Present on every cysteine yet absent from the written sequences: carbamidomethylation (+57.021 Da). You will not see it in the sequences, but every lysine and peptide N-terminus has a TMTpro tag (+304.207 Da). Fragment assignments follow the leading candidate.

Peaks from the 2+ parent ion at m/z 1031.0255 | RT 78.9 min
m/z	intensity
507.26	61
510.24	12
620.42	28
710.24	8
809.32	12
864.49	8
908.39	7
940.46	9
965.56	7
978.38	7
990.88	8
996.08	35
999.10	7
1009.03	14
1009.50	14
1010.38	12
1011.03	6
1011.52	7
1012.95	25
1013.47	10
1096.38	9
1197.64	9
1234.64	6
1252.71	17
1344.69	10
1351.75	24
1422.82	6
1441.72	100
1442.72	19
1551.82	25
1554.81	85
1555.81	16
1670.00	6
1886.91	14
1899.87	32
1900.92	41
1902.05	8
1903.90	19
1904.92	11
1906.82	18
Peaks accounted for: 510.24 (y4), 710.24 (y6), 809.32 (y7), 908.39 (y8), 1009.50 (y9), 1096.38 (y10), 1197.64 (y11), 1344.69 (y12), 1441.72 (y13), 1554.81 (y14), 1670.00 (y15), 507.26 (b2), 620.42 (b3), 864.49 (b5), 965.56 (b6), 1252.71 (b9), 1351.75 (b10), 1422.82 (b11), 1551.82 (b12), 1886.91 (b15), 1234.64 (b9-H2O), 1442.72 (y13 iso1), 1555.81 (y14 iso1)
Possible peptides:
1. SDLPFTSTVVAEGYDR 99%
Mods: only the fixed ones | Chemical formula: C85[13C]7H142N20[15N]2O31 | Precursor mass error: -1.1 ppm | Share of listed intensity explained: 65% | Cleavages seen: 13 of 15 | Protein match: Cupin type-2 domain-containing protein (KY5_0514, A0A291Q1Q9) | Residues: 7-22 | Residues whose order the peaks leave open: G13-D15

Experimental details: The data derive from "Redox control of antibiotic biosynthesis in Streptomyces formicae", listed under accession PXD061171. Sample organism: Streptomyces formicae. The sample: material: whole-cell biomass; medium: SFM agar; time: 5 days growth. Proteins were subjected to digestion with trypsin. The mass spectrometer used was Orbitrap Eclipse, with CID as the fragmentation method. MS2 resolution: low (0.5 m/z tolerance).